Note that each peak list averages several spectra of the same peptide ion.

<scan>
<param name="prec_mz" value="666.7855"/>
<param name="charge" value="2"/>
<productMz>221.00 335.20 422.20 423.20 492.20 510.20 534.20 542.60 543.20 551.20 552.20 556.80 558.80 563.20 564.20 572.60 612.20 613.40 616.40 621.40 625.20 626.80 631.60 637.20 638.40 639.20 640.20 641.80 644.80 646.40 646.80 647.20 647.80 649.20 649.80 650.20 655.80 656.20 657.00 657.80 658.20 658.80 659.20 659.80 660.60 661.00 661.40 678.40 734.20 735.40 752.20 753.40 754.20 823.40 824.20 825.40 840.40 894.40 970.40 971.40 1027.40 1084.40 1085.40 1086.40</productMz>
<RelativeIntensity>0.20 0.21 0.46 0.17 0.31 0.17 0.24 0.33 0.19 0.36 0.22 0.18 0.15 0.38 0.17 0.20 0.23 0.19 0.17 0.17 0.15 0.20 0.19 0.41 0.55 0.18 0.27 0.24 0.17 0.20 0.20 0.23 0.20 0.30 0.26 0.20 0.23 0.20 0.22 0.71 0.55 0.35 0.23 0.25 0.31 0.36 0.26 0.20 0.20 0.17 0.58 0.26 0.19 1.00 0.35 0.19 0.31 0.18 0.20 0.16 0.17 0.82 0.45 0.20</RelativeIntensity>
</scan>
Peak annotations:
- y(3), 422.20
- y(4), 551.20
- y(5), 638.40
- y(6), 752.20
- y(7), 823.40
- y(8), 970.40
- y(9), 1027.40
- y(10), 1084.40
- y(10) 2+, 542.60
- y(11) 2+, 616.40
- b(5), 510.20
- b(5)-H2O, 492.20
- b(6)-H2O, 563.20
- b(9)-NH3, 894.40
- a(2), 221.00
- y(2) or a(4), 335.20
- precursor-H2O 2+, 657.80
- y(3) isotope, 423.20
- b(6)-H2O isotope, 564.20
- y(10) isotope, 1085.40
Putative peptide: TFGGFANSESC[+57.0215]R (99%)
Mods: carbamidomethylation on C11
Calculated mass: 1331.5564 Da

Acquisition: The analysed material came from Danio rerio. Ions fragmented via CID. Low-resolution MS/MS; allow 0.5 m/z on fragment masses.